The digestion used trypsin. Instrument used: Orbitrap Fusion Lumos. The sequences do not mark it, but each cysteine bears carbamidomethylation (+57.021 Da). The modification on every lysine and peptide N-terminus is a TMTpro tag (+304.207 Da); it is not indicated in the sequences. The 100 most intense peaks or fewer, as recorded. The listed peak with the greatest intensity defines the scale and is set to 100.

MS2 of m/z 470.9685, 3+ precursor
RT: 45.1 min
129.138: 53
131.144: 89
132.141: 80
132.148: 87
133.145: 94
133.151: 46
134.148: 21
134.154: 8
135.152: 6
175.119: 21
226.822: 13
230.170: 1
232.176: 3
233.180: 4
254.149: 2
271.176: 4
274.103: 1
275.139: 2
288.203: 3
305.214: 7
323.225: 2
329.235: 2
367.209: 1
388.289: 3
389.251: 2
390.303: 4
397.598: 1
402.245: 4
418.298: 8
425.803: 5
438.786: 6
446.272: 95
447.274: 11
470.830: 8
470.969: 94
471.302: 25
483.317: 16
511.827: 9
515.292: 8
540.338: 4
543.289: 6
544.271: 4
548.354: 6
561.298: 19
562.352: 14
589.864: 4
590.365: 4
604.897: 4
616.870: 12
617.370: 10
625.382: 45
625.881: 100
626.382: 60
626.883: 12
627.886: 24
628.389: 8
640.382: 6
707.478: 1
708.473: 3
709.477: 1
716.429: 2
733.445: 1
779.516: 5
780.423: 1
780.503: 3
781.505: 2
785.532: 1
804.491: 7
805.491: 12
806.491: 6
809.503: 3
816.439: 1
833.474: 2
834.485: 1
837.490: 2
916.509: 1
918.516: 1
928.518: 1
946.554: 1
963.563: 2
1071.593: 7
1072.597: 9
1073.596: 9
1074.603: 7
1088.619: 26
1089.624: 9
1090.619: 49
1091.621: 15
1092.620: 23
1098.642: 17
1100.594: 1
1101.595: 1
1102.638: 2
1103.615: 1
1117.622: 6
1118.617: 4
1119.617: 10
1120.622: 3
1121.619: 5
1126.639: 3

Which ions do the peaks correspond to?
y1	175.119
y2	288.203
y3	389.251
y4	446.272
y5	561.298
b1	418.298
b2++	425.803
b3++	483.317
b4++	511.827
b5++	562.352
y2-NH3	271.176
y5-H2O	543.289
y5-NH3	544.271
a1	390.303
parent+++	470.969
internal N[Deamidated]GT	274.103
tag ion	305.214
reporter	129.138
reporter	131.144
reporter	132.141
reporter	132.148
reporter	133.145
reporter	133.151
reporter	134.148
reporter	134.154
reporter	135.152
y4 iso1	447.274
parent+++ iso1	471.302

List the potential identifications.
  IKN[Deamidated]GTLR (confident)

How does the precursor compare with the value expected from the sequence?
Computed m/z 470.9690, giving -1.0 ppm error.

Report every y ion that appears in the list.
y1, y2, y3, y4 and y5.

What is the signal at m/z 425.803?
m/z 425.803 = b2++; the first 2 residues (IK), charge 2+.